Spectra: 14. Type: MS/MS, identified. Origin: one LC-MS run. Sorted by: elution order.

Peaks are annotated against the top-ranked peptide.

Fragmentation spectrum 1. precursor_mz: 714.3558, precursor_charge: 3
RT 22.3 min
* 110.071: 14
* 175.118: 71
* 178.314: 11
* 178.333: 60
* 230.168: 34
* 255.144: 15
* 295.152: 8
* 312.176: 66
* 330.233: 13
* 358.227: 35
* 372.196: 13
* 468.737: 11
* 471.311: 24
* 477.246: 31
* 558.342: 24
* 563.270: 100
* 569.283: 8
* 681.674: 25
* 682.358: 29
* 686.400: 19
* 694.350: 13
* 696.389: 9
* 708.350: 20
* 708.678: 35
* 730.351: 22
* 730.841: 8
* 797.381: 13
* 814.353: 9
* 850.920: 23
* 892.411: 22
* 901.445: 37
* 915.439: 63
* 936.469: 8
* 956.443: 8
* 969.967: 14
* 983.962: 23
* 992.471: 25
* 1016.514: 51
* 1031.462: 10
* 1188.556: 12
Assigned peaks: 563.270 (y9^2); 175.118 (y1); 312.176 (y2); 915.439 (b14^2); 1016.514 (b7); 708.678 (prec-NH3^3); 358.227 (b1); 230.168 (tag ion); 477.246 (y7^2); 682.358 (y5); 558.342 (b3); 471.311 (b2); 850.920 (b13^2); 983.962 (b15^2); 730.351 (b11^2); 892.411 (y15^2); 708.350 (prec-H2O^3); 686.400 (b4); 110.071 (Imm-H); 330.233 (a1); 797.381 (y6); 1188.556 (b9); 468.737 (y7-NH3^2); 295.152 (y2-NH3)
Proposed sequence: [+229.1629]-QLSQQSDGDRDLQEHR
Probability correct: 0.99
Competing matches: none
Elemental formula: C83[13C]4H142N29[15N]O33 | Bond coverage: 11 of 15 | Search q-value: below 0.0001 | Stretches of unproven order: Q5-D7, G8-D9, L12-Q13

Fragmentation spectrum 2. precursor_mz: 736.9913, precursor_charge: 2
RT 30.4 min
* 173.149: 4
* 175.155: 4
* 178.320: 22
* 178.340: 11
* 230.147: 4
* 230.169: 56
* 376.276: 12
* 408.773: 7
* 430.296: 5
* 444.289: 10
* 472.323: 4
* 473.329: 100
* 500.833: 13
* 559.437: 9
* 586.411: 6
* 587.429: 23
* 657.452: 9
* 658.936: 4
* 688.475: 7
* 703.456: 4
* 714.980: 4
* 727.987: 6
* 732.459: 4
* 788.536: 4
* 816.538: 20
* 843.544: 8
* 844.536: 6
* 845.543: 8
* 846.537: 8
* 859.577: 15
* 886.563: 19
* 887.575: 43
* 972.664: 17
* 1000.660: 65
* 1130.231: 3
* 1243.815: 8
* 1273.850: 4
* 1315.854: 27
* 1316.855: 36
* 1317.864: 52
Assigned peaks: 473.329 (y2); 1000.660 (b5); 230.169 (tag ion); 887.575 (b4); 587.429 (b1); 816.538 (b3); 886.563 (y6); 972.664 (a5); 859.577 (a4); 500.833 (b5^2); 376.276 (y1); 444.289 (b4^2); 657.452 (y4); 559.437 (a1); 688.475 (b2); 727.987 (prec-H2O^2); 586.411 (y3); 788.536 (a3)
Proposed sequence: [+229.1629]-K[+229.1629]TQALPK[+229.1629]
Probability correct: 0.99
Competing matches: none
Elemental formula: C59[13C]12H124N13[15N]3O16 | Bond coverage: 6 of 6 | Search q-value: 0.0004 | Stretches of unproven order: none

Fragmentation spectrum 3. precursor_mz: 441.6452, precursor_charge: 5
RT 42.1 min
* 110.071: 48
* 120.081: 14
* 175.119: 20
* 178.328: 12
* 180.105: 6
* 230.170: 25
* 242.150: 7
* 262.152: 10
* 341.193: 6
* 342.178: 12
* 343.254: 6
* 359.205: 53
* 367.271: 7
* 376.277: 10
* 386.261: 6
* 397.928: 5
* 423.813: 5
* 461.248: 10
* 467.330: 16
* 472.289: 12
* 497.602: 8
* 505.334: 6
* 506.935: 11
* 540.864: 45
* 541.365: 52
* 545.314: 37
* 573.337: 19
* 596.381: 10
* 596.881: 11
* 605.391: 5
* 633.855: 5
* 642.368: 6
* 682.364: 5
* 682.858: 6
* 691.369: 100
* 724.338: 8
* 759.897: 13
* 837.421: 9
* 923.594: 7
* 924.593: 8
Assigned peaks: 691.369 (b10^2); 359.205 (y3); 110.071 (Imm-H); 545.314 (b3); 230.170 (tag ion); 175.119 (y1); 573.337 (y5); 759.897 (b11^2); 472.289 (y4); 342.178 (y3-NH3); 506.935 (b11^3); 461.248 (b10^3); 262.152 (y2); 343.254 (b1); 341.193 (y3-H2O); 180.105 (y3^2); 682.858 (b10-NH3^2); 633.855 (b9^2); 682.364 (b10-H2O^2)
Proposed sequence: [+229.1629]-ISDLHRESVDHLTIPSR
Probability correct: 0.99
Competing matches: none
Elemental formula: C92[13C]4H159N28[15N]O30 | Bond coverage: 10 of 16 | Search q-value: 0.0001 | Stretches of unproven order: S2-D3, L4-V9

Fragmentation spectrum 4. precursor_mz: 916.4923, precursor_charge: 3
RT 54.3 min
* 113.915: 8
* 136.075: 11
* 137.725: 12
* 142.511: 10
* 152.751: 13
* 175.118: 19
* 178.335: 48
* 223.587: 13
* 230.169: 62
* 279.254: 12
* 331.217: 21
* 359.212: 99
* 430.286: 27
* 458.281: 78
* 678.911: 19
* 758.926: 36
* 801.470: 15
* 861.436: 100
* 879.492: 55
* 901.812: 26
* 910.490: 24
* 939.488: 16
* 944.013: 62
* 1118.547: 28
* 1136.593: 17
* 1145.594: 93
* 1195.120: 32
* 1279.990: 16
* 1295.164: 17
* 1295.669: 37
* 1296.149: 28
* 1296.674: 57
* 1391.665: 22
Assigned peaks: 861.436 (y8); 359.212 (b1); 1145.594 (y18^2); 458.281 (b2); 944.013 (b12^2); 230.169 (tag ion); 879.492 (b11^2); 758.926 (b9^2); 1195.120 (y19^2); 1118.547 (y10); 430.286 (a2); 910.490 (prec-H2O^3); 1391.665 (y12); 331.217 (a1); 175.118 (y1); 678.911 (b8^2); 1136.593 (y18-H2O^2); 939.488 (y14^2)
Proposed sequence: [+229.1629]-EVPTTLK[+229.1629]EC[+57.0215]IQEPSSVSQTR
Probability correct: 0.90
Competing matches: none
Elemental formula: C111[13C]8H201N29[15N]2O40S | Bond coverage: 9 of 19 | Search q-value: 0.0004 | Stretches of unproven order: P3-L6, K7-E8, P13-T19

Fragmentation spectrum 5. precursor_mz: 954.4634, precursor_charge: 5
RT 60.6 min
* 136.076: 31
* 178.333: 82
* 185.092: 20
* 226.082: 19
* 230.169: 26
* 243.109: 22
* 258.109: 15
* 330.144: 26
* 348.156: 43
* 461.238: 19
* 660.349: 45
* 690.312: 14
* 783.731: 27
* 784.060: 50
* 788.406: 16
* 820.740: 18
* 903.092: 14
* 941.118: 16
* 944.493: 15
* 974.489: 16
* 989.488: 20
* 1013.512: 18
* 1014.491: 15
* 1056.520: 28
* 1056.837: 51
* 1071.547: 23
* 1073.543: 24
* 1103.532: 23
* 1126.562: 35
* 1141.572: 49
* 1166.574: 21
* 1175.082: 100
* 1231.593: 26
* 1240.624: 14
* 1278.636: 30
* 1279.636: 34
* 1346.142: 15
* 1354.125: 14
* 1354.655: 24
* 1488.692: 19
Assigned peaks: 1175.082 (y19^2); 784.060 (y19^3+i); 1141.572 (y10); 660.349 (y6); 348.156 (internal PSY); 1126.562 (y18^2); 1279.636 (y11+i); 136.076 (Imm-Y); 1278.636 (y11); 783.731 (y19^3); 330.144 (internal PSY-H2O); 230.169 (tag ion); 1231.593 (b8); 1103.532 (b7); 243.109 (internal NQ); 1166.574 (y19-NH3^2); 185.092 (internal PS); 989.488 (b6); 1488.692 (b10); 461.238 (internal IPSY); 1013.512 (y16^2); 788.406 (y7); 258.109 (internal QE); 903.092 (y22^3); 1354.125 (y22^2); 690.312 (internal PSYLND)
Proposed sequence: [+42.0106]-MNQTDK[+229.1629]NQQEIPSYLNDEPPEGSMK[+229.1629]DHPQQQPGMLSR
Probability correct: 0.90
Competing matches: none
Elemental formula: C195[13C]8H321N55[15N]2O69S3 | Bond coverage: 12 of 36 | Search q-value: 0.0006 | Stretches of unproven order: M1-K6, Q9-E10, I11-L15, N16-E18, P20-E21, G22-D26, P28-Q30, P32-R37

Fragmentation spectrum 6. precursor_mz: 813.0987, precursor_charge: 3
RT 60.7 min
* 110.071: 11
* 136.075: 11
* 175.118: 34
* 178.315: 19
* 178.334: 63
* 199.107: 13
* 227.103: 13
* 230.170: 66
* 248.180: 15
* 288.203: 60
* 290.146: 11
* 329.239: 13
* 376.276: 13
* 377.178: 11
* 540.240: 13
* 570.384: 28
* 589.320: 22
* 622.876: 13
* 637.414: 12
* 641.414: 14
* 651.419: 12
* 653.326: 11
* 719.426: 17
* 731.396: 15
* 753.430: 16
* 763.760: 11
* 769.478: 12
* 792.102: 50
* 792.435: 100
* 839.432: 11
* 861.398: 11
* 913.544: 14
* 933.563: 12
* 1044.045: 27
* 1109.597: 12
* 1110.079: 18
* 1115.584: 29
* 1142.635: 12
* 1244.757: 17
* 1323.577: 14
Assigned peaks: 230.170 (tag ion); 288.203 (y2); 175.118 (y1); 589.320 (b3); 731.396 (b5); 861.398 (y8)
Proposed sequence: [+229.1629]-MLDAAVIK[+229.1629]M[+15.9949]EGGTENDLR
Probability correct: 0.90
Competing matches: none
Elemental formula: C97[13C]8H179N25[15N]2O34S2 | Bond coverage: 5 of 17 | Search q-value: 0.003 | Stretches of unproven order: M1-D3, V6-E10, G11-D16

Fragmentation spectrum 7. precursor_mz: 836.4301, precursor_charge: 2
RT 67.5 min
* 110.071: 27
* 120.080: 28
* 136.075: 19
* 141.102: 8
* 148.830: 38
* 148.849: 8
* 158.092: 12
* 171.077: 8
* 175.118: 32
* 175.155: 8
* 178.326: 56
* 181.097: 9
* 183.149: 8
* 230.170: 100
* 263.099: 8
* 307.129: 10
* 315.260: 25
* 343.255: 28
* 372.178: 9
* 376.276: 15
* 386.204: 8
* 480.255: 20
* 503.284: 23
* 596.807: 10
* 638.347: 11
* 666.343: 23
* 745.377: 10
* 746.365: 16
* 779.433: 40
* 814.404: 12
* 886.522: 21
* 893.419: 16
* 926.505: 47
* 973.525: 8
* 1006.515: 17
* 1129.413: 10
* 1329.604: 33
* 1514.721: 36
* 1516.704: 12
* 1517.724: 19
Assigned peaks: 230.170 (tag ion); 926.505 (b5); 779.433 (b4); 1329.604 (y10); 175.118 (y1); 120.080 (Imm-F); 343.255 (b1); 110.071 (Imm-H); 315.260 (a1); 503.284 (b2); 666.343 (b3); 480.255 (y4); 136.075 (Imm-Y); 1006.515 (y8); 893.419 (y7); 746.365 (y6); 158.092 (y1-NH3); 638.347 (a3); 596.807 (b7^2)
Proposed sequence: [+229.1629]-IC[+57.0215]YIFHETFGR
Probability correct: 0.99
Competing matches: none
Elemental formula: C75[13C]4H115N18[15N]O19S | Bond coverage: 7 of 10 | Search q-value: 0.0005 | Stretches of unproven order: H6-E7, T8-G10

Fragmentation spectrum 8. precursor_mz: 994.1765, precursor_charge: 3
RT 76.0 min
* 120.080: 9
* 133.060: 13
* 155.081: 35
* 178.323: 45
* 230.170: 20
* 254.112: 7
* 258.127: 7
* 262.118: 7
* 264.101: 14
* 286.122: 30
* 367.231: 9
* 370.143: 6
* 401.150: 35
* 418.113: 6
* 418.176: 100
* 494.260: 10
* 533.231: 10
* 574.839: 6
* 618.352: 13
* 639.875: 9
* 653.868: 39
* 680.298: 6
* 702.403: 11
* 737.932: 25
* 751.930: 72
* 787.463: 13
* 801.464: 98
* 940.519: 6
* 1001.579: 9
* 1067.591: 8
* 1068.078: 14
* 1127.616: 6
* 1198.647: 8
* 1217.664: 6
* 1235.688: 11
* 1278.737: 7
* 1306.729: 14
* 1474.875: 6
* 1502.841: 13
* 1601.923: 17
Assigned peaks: 418.176 (y4); 801.464 (b11^2); 751.930 (b10^2); 653.868 (b8^2); 401.150 (y4-NH3); 155.081 (internal GP); 286.122 (internal PGM); 230.170 (tag ion); 1601.923 (b11); 1306.729 (b8); 264.101 (y2); 1502.841 (b10); 133.060 (y1); 618.352 (b7^2); 702.403 (b9^2); 1235.688 (b7); 120.080 (Imm-F); 1001.579 (b5); 367.231 (b1); 1067.591 (b16^2); 1278.737 (a8); 262.118 (internal FN); 574.839 (b6^2); 1217.664 (b7-H2O)
Proposed sequence: [+229.1629]-HGGYK[+229.1629]FSAPVVPSSFNFGGPAPGMN
Probability correct: 0.99
Competing matches: none
Elemental formula: C132[13C]8H204N32[15N]2O36S | Bond coverage: 12 of 24 | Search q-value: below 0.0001 | Stretches of unproven order: G2-K5, P12-N16, F17-A21, P22-G23

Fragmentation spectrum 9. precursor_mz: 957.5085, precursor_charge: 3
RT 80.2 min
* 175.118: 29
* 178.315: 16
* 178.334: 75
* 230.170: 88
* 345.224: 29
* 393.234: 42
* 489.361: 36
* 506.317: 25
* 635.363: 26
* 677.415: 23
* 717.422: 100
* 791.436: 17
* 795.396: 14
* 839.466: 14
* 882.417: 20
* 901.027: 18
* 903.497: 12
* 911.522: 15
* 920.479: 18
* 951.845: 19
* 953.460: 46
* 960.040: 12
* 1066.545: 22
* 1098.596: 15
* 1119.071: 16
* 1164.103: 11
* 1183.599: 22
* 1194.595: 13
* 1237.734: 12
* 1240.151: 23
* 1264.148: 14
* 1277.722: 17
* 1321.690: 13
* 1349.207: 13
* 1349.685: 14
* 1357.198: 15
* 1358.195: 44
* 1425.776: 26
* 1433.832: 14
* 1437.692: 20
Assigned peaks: 717.422 (y11^2); 230.170 (tag ion); 953.460 (b6); 393.234 (b1); 345.224 (y3); 175.118 (y1); 635.363 (b3); 506.317 (b2); 1066.545 (b7); 1437.692 (b10); 882.417 (b5); 951.845 (prec-NH3^3); 920.479 (y8); 1277.722 (y9); 791.436 (y7); 1433.832 (y11); 795.396 (b4); 1194.595 (b8)
Proposed sequence: [+229.1629]-YLEC[+57.0215]SALQQDGVK[+229.1629]EVFAEAVR
Probability correct: 0.99
Competing matches: none
Elemental formula: C121[13C]8H206N30[15N]2O39S | Bond coverage: 14 of 20 | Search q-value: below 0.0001 | Stretches of unproven order: Q9-D10, G11-V12, V15-E18, A19-V20

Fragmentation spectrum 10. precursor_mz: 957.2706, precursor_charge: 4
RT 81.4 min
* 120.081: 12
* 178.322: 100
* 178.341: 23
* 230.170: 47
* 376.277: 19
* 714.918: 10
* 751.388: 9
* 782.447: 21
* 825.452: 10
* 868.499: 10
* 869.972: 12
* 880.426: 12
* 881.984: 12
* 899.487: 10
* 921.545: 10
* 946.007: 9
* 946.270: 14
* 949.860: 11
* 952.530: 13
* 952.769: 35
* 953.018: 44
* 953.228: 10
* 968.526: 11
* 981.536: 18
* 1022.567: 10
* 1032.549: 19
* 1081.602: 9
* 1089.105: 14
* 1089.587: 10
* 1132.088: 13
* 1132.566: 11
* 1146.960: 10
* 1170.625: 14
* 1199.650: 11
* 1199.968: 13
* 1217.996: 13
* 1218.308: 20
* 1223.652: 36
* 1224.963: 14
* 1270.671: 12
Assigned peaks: 230.170 (tag ion); 953.018 (prec-NH3^4); 952.769 (prec-H2O^4); 782.447 (b10^2); 376.277 (y1); 1032.549 (b15^2); 981.536 (y15^2); 1089.105 (b16^2); 1170.625 (y27^3); 1132.088 (y18^2); 1270.671 (b19^2); 880.426 (b6); 881.984 (y13^2); 120.081 (Imm-F); 949.860 (y21^3); 968.526 (b14^2); 1022.567 (b24^3); 868.499 (b12^2); 1146.960 (y26^3); 825.452 (y12^2); 751.388 (b5); 946.007 (y14^2)
Proposed sequence: [+229.1629]-SAFSEEVNIK[+229.1629]TAEAQLAYELQGAREQQK[+229.1629]
Probability correct: 0.99
Competing matches: none
Elemental formula: C159[13C]12H276N41[15N]3O54 | Bond coverage: 14 of 27 | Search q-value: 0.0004 | Stretches of unproven order: F3-E5, N8-K10, T11-A12, A17-E19, L20-R24, E25-Q27

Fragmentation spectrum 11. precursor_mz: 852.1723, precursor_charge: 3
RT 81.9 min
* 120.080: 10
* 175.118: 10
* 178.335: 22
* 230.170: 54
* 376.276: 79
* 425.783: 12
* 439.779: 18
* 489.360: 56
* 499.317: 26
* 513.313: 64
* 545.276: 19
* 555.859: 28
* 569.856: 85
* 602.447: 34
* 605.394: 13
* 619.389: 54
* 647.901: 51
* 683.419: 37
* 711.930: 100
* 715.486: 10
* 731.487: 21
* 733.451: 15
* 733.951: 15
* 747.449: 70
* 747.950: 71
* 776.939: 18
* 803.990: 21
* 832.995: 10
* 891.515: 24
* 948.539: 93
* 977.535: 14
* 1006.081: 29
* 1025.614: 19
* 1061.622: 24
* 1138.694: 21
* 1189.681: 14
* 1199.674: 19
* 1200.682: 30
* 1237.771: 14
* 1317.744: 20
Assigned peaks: 711.930 (b9^2); 948.539 (y6); 569.856 (b5^2); 376.276 (y1); 747.950 (b10^2+i); 747.449 (b10^2); 513.313 (b4^2); 489.360 (y2); 230.170 (tag ion); 619.389 (b6^2); 647.901 (b7^2); 683.419 (b8^2); 602.447 (y3); 1061.622 (y7); 891.515 (y5); 803.990 (b11^2); 731.487 (y4); 1138.694 (b5); 1317.744 (y11); 1025.614 (b4); 439.779 (b3^2); 1189.681 (y9); 1237.771 (b6); 120.080 (Imm-F); 715.486 (b2)
Proposed sequence: [+229.1629]-QK[+229.1629]YFLVGAGAIGC[+57.0215]ELLK[+229.1629]
Probability correct: 0.99
Competing matches: none
Elemental formula: C110[13C]12H199N24[15N]3O29S | Bond coverage: 15 of 16 | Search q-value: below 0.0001 | Stretches of unproven order: Q1-K2

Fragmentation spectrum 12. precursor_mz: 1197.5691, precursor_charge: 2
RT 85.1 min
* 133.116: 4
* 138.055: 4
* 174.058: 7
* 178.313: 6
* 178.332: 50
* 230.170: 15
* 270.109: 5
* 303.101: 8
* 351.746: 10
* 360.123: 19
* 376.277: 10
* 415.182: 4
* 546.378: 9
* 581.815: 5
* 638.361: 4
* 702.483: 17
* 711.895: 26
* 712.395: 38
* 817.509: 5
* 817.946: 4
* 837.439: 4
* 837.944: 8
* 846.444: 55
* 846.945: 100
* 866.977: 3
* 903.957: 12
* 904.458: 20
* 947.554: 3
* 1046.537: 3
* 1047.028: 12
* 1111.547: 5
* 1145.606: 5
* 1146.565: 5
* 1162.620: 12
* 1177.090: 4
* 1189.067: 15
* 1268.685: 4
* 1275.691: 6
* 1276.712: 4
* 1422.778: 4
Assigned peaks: 846.945 (y13^2+i); 846.444 (y13^2); 712.395 (y10^2+i); 711.895 (y10^2); 904.458 (y14^2+i); 360.123 (b3); 702.483 (y4); 1189.067 (prec-NH3^2); 230.170 (tag ion); 903.957 (y14^2); 1162.620 (y8); 376.277 (y1); 546.378 (y3); 303.101 (b2); 837.944 (y13-H2O^2+i); 174.058 (b1); 817.509 (y5); 1145.606 (y8-NH3); 270.109 (internal DGP); 837.439 (y13-H2O^2); 415.182 (internal EGLD); 1422.778 (y10); 638.361 (y9^2)
Proposed sequence: [+42.0106]-MEGLDDGPDFLSEEDRGLK[+229.1629]
Probability correct: 0.99
Competing matches: none
Elemental formula: C99[13C]4H161N24[15N]O38S | Bond coverage: 12 of 18 | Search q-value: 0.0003 | Stretches of unproven order: L4-D5, G7-D9, S12-E14, G17-L18

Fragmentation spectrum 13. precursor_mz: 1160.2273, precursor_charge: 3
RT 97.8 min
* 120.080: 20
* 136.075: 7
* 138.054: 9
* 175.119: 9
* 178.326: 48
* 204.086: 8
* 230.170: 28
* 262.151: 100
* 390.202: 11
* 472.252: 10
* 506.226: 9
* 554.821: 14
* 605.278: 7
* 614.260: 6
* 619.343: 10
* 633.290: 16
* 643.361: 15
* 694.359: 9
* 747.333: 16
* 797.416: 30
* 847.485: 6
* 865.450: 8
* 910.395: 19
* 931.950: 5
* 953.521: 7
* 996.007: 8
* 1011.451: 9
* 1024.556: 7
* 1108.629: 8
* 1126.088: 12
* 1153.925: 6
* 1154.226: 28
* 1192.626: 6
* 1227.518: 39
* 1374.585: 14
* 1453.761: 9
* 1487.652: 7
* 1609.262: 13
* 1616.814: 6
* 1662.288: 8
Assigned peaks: 262.151 (y2); 1227.518 (b8); 1154.226 (prec-NH3^3); 230.170 (tag ion); 120.080 (Imm-F); 910.395 (b5); 747.333 (b4); 633.290 (b3); 1374.585 (b9); 554.821 (y8^2); 1126.088 (y17^2); 390.202 (b1); 619.343 (y9^2); 1011.451 (b6); 175.119 (y1); 694.359 (y6); 1453.761 (y11); 865.450 (y13^2); 1108.629 (y8); 996.007 (y15^2); 136.075 (Imm-Y); 1487.652 (b10); 1616.814 (y12)
Proposed sequence: [+229.1629]-C[+57.0215]NENYTTDFIFNLYSEEGK[+229.1629]GIFDSR at M+1
Probability correct: 0.90
Competing matches: none
Elemental formula: C149[13C]8H231N35[15N]2O50S | Bond coverage: 16 of 24 | Stretches of unproven order: N2-E3, T7-D8, F11-N12, S15-E16, G18-K19, G20-D23

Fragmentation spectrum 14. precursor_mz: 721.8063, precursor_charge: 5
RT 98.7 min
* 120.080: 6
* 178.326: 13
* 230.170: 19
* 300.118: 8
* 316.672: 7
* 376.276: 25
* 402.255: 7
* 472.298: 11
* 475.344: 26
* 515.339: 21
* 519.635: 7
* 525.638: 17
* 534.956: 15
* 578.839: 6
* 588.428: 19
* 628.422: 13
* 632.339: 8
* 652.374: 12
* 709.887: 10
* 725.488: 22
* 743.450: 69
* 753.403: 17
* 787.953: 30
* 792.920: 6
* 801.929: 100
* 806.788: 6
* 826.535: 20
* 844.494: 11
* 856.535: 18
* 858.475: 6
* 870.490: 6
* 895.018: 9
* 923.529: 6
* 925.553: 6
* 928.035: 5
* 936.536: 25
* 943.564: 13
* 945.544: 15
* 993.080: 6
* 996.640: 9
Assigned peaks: 801.929 (y12^2); 743.450 (b5); 787.953 (b10^2); 475.344 (y2); 376.276 (y1); 936.536 (b13-H2O^2); 725.488 (y4); 515.339 (b3); 826.535 (y5); 230.170 (tag ion); 588.428 (y3); 856.535 (b6); 753.403 (y11^2); 945.544 (b13^2); 534.956 (y12^3); 628.422 (b4); 943.564 (b7); 652.374 (y9^2); 844.494 (b11^2); 709.887 (y10^2); 996.640 (y7); 895.018 (b12^2); 300.118 (internal PSD); 632.339 (internal C[+57.0215]NK[+229.1629]); 402.255 (b2); 792.920 (y12-H2O^2); 120.080 (Imm-F); 578.839 (y8^2); 925.553 (b7-H2O); 858.475 (y13^2); 993.080 (b14-H2O^2)
Proposed sequence: [+229.1629]-ATILDLSC[+57.0215]NK[+229.1629]LTTLPSDFC[+57.0215]GLTHLVK[+229.1629]
Probability correct: 0.99
Competing matches: none
Elemental formula: C152[13C]12H273N36[15N]3O46S2 | Bond coverage: 21 of 25 | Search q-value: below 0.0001 | Stretches of unproven order: A1-T2, C8-K10, G20-L21

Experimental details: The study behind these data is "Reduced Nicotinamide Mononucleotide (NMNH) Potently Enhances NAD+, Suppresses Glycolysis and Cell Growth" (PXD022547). The biological source of the sample is Homo sapiens. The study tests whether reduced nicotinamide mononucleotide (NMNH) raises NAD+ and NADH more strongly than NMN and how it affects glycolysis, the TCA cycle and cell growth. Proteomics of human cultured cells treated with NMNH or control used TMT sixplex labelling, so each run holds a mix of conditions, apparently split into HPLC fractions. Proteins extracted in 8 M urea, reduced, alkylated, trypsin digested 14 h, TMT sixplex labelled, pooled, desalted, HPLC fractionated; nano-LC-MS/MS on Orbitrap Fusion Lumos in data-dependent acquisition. Sample conditions: material: cultured cells. The peptides result from digestion with trypsin. MS2 spectra: HCD, acquired on Orbitrap Fusion Lumos.